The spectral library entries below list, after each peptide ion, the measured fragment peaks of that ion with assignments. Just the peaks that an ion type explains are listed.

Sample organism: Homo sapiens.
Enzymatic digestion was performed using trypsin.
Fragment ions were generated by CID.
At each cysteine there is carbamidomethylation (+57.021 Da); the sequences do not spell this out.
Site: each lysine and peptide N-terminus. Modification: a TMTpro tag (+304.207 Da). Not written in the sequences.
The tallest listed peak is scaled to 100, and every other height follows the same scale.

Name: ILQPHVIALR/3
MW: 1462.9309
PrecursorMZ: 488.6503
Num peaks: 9
403.244 61 y7(2+)
418.300 29 b1
438.754 12 b5-NH3(2+)
447.278 69 b5(2+)
531.396 35 b2
553.356 10 b7(2+)
571.391 82 y5
659.448 100 b3
805.499 47 y7
Certainty: firm, 99%